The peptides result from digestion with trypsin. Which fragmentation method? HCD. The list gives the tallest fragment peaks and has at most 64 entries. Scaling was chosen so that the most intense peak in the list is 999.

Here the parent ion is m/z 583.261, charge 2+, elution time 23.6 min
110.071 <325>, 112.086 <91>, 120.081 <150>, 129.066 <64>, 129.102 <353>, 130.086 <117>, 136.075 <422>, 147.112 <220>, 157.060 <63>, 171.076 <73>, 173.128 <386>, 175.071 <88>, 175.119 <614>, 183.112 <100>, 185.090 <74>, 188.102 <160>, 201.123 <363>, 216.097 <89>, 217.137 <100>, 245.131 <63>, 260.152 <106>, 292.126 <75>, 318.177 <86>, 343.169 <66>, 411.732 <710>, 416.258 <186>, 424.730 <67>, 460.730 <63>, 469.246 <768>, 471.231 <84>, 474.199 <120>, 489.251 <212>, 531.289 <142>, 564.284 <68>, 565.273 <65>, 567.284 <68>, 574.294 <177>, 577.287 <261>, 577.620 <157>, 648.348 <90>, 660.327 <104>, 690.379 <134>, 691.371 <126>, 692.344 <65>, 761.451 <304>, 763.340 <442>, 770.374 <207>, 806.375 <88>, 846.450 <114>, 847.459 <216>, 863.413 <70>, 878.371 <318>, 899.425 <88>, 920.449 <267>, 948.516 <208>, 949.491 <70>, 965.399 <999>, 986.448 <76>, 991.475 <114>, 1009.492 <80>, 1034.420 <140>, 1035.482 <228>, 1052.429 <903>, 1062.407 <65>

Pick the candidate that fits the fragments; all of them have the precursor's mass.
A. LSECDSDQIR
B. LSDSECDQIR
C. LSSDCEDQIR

Option C. A count of matched b and y ions gives 6 for A, 7 for B and 9 for C.

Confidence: 0.99
Fragment assignments: imm(R-NH3) 112.086; a2 173.128; y1 175.119; b2-H2O 183.112; b2 201.123; y3 416.258; y8-H2O^2 474.199; y4 531.289; y5 660.327; y6 763.340; y7 878.371; y8 965.399; y9-H2O 1034.420; y9 1052.429